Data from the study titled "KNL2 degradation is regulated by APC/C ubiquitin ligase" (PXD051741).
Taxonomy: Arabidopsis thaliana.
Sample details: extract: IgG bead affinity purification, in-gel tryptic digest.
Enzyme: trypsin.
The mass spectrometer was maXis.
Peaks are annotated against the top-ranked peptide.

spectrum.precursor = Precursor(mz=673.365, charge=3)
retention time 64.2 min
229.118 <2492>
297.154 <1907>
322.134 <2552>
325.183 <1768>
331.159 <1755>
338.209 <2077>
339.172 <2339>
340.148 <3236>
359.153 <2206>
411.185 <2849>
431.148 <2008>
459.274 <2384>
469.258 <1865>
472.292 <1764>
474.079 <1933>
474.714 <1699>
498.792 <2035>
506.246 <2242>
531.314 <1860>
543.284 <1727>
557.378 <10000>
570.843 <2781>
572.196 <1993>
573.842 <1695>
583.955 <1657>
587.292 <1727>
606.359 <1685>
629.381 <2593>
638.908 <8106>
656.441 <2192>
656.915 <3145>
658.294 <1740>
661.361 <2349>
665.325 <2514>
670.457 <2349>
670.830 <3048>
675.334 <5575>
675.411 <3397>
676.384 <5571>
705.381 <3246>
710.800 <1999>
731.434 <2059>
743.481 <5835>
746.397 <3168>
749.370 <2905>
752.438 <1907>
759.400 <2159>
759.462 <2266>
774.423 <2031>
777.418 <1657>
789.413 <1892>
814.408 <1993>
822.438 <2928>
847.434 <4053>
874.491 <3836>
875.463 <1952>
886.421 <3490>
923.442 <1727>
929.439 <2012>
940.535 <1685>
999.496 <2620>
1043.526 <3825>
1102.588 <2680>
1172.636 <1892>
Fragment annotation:
y(5): 557.38
y(7): 743.48
b(7): 886.42
b(8): 999.50
y(6): 656.44
b(3): 325.18
Assignment: NPIFNHYLFESVAVLVR
Probability correct: 90%
Runners-up: none
Monoisotopic mass: 2017.0785 Da | Cleavages seen: 6 of 16 | Neutral mass: 2017.073 Da